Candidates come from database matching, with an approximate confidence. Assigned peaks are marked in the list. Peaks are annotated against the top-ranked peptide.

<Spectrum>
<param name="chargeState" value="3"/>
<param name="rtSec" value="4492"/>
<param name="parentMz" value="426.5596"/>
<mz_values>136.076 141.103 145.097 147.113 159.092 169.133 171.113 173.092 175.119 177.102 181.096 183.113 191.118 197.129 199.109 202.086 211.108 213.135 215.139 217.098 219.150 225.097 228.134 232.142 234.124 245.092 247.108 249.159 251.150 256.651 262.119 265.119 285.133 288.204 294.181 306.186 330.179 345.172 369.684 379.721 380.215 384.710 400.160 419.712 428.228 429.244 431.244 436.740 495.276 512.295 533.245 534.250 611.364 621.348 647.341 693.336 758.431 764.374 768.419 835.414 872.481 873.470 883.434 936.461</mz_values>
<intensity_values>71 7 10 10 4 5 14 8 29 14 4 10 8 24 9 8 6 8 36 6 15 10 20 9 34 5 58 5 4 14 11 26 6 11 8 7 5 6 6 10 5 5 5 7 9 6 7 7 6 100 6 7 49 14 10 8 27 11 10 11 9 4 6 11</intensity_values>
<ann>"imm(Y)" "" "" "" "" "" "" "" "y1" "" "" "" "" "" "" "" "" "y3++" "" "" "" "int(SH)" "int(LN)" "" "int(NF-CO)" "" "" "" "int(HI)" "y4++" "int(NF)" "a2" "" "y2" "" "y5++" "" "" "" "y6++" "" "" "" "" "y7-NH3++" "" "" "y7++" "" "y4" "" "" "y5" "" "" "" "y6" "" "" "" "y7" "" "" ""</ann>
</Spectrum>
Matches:
- EYLNFVSHIR, probability 0.99
Modifications: none
Formula: C59H88N16O16
Theoretical neutral mass: 1276.6564 Da
Error: +0.4 ppm
Protein's organism: Bombyx mori
Observed mass: 1276.657 Da
Looks chimeric with: ELPTAAFDHFK [z=3] - y1 147.113, y2 294.181, y3 431.244, y5 693.336, y6 764.374, y7 835.414, y8 936.461

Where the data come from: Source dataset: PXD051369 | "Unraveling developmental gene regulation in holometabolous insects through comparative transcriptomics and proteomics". Derived from Bombyx mori. Sample conditions: material: whole animal; time: pupa, day 3 post-pupation; stage: pupa. The protease here was trypsin. Measured on Orbitrap Exploris 480 (HCD).